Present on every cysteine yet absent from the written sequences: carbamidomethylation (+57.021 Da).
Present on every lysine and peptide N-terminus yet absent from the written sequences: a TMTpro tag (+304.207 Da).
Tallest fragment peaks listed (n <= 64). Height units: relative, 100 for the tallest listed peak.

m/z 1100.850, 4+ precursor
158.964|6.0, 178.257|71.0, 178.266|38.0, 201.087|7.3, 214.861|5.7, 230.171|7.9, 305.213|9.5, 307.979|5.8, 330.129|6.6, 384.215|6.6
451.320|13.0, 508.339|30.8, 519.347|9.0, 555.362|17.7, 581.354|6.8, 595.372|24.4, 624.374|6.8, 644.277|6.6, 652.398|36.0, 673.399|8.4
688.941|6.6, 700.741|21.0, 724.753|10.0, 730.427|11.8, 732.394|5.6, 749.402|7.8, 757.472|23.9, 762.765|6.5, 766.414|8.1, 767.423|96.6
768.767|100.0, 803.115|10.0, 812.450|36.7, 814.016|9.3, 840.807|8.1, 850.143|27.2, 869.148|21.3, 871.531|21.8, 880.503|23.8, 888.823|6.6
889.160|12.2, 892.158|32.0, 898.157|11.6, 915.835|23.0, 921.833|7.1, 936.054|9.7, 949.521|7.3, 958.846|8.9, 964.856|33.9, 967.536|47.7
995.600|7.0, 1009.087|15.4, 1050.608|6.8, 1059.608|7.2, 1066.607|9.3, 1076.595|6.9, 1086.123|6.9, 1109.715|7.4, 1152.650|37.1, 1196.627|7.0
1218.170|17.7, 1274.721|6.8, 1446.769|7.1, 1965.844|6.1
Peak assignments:
- int AE, 201.087
- intact tag, 305.213
- int AEE, 330.129
- y5(2+), 384.215
- y1, 451.320
- y2, 508.339
- b2, 519.347
- b5(2+), 555.362
- b11(3+), 581.354
- y3, 595.372
- y4, 652.398
- b8(2+), 688.941
- b15(3+), 730.427
- y5-H2O, 749.402
- b9(2+), 757.472
- y5, 767.423
- b16(3+), 768.767
- b17(3+), 812.450
- b10(2+), 814.016
- b18(3+), 850.143
- b19(3+), 869.148
- b11(2+), 871.531
- y6, 880.503
- b20(3+), 898.157
- b21(3+), 921.833
- y7-H2O, 949.521
- b22(3+), 964.856
- y7, 967.536
- b13(2+), 1009.087
- b14-H2O(2+), 1050.608
- b14(2+), 1059.608
- y8, 1066.607
- b15-H2O(2+), 1086.123
- b5, 1109.715
- b16(2+), 1152.650
- b17(2+), 1218.170
- b18(2+), 1274.721
- b22(2+), 1446.769
Candidate: TIGTKPVAHIDQFTADMLGSAELAEEVSLN[Deamidated]GSGK
Certainty: firm, 99%
Formula: C174[13C]21H318N42[15N]6O63S | Calculated mass: 4399.3403 Da | Intensity explained: 69% | Cleavages seen: 24 of 33 | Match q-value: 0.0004 | Order taken from the database: T1-I2, G3-K5, P6-A8, Q12-F13, L23-E26

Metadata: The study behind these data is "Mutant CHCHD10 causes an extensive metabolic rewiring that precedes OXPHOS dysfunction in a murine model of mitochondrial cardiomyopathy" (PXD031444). Sample origin: Mus musculus. Conditions of this sample: material: heart. The digestion used trypsin. Mass spectrometer Orbitrap Fusion Lumos, fragmentation HCD.